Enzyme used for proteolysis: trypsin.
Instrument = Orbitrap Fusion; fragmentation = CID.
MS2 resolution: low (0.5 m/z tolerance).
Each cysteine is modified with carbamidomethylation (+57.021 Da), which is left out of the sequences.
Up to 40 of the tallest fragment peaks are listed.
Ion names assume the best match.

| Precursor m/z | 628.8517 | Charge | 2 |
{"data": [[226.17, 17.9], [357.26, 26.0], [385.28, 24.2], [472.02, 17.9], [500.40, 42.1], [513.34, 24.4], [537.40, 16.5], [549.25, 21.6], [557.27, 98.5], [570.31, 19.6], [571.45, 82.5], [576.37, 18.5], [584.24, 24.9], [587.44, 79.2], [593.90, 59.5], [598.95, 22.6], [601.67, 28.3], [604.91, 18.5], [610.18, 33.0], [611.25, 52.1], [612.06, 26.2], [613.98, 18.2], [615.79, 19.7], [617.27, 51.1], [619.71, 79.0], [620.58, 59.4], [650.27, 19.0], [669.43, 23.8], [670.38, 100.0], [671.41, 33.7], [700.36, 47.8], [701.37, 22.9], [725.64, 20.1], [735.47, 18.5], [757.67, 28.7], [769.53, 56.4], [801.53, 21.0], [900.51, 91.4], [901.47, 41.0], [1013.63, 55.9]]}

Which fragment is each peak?
500.40: y5
557.27: y6
670.38: y7
769.53: y8
385.28: y8++
900.51: y9
1013.63: y10
571.45: y11++
357.26: b3
587.44: b5
700.36: b6
757.67: b7
226.17: b2-H2O
570.31: b5-NH3
619.71: prec-H2O++
671.41: y7 isotope
701.37: b6 isotope
901.47: y9 isotope

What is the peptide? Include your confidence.
  DKIMVIGGGPNR (0.99)

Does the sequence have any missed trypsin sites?
The number of missed sites is 1: after K2.

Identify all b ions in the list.
b3, b5, b6 and b7.

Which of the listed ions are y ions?
y5, y6, y7, y8, y9, y10 and y11.

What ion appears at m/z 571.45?
The identity of the m/z 571.45 peak is y11++: the last 11 residues (KIMVIGGGPNR), charge 2+.